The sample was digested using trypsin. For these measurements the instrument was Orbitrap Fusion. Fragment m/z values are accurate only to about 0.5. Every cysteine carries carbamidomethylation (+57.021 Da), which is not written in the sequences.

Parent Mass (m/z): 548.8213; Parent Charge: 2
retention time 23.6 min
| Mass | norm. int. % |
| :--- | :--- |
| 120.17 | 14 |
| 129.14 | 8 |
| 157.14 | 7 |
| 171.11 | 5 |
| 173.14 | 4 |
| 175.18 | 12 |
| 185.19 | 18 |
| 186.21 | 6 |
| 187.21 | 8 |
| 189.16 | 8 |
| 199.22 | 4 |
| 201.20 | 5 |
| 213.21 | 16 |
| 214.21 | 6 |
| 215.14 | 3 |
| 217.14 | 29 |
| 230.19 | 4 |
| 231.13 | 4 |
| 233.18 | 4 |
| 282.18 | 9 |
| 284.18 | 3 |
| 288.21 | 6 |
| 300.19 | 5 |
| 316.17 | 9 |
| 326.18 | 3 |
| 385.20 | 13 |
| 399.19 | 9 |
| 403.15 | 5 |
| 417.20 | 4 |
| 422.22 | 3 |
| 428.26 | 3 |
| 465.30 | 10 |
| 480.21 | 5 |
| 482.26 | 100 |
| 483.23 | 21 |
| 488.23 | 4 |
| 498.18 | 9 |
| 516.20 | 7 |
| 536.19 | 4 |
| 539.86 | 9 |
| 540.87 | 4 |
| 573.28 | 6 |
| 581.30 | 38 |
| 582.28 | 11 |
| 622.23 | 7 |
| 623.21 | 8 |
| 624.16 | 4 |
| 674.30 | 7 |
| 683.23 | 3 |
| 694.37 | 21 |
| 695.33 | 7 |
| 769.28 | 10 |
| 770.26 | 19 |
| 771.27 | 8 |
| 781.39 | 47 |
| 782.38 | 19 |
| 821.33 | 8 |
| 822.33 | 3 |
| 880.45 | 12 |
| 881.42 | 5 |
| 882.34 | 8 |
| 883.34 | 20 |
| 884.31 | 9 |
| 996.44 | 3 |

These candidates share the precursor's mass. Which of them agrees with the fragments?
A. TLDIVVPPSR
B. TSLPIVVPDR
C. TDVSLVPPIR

C, peptide TDVSLVPPIR. The number of matched b and y ions is 4 for A, 4 for B and 13 for C.

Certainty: 0.99
Assigned peaks: 175.18: y1; 482.26: y4; 581.30: y5; 781.39: y7; 880.45: y8; 217.14: b2; 316.17: b3; 403.15: b4; 516.20: b5; 157.14: y1-H2O; 465.30: y4-NH3; 199.22: b2-H2O; 189.16: a2; 488.23: a5; 385.20: y3 or b4-H2O; 498.18: b5-H2O or y9++; 694.37: y6 or b7-H2O; 539.86: precursor-H2O++; 483.23: y4 isotope; 582.28: y5 isotope; 782.38: y7 isotope; 881.42: y8 isotope